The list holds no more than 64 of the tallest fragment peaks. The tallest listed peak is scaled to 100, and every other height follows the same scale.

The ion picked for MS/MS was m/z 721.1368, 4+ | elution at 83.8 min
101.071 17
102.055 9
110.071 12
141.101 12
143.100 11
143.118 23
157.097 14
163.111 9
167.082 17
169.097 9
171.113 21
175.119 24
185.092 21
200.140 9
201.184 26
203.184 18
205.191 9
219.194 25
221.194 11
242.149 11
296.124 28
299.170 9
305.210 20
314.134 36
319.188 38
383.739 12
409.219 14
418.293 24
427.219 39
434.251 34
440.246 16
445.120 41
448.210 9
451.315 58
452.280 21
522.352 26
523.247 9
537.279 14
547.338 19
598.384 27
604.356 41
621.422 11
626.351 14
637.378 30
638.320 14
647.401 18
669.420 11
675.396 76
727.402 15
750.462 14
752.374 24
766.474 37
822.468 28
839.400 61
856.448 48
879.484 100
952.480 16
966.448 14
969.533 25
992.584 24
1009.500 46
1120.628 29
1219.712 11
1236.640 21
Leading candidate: [iTRAQ8plex]-ELGAFGLQVPSELGGLGLSNTQYAR (99%)
Mass error: -3.7 ppm; Share of listed intensity explained: 51%; Protein match: Very long-chain specific acyl-CoA dehydrogenase, mitochondrial (Acadvl, P45953); Neutral mass: 2880.518 Da; Residues the ladder does not order: P10-L13, G14-L16, Y23-A24
Peak annotations: b6 879.48, b4 675.40, y7 839.40, y9 1009.50, b3 604.36, int(PSEL) 427.22, int(PSE) 314.13, b1 434.25, b8 1120.63, int(PSE-H2O) 296.12, b5 822.47, y1 175.12, b7 992.58, y6 752.37, y12 1236.64, tag ion 305.21, b2 547.34, a4 647.40, Q immonium 101.07, y8 952.48, y4 537.28, y3 409.22, y5 638.32, b9 1219.71, int(LGA) 242.15, int(GLQ) 299.17, E immonium 102.06

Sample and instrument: Taxon: Rattus rattus. The protease here was trypsin. Instrument and fragmentation method: LTQ Orbitrap Velos, HCD.